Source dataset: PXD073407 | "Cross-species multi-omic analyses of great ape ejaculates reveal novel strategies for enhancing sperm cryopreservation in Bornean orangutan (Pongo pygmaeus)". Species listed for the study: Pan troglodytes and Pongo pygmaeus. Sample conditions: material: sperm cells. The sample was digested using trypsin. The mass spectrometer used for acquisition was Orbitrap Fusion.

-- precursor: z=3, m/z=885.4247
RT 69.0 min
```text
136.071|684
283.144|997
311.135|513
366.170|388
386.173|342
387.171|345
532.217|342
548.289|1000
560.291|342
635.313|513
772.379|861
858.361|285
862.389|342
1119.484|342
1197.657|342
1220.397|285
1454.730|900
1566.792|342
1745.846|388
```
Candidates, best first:
#1 YFVGEEALYQQEALQLHSPFER [90%]
Modified residues: none; Elemental formula: C122H176N30O37; Matched intensity: 58%; Backbone bonds with an ion: 7 of 21; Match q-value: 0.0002; Observed mass: 2653.252 Da; Residues whose order the peaks leave open: Y1-F2, V3-L8, Y9-Q10, Q11-E12, A13-L16, P19-R22
Peak identities: 283.144: a2; 311.135: b2; 548.289: y4; 635.313: y5; 772.379: y6; 1197.657: y10; 1454.730: y12; 1745.846: y14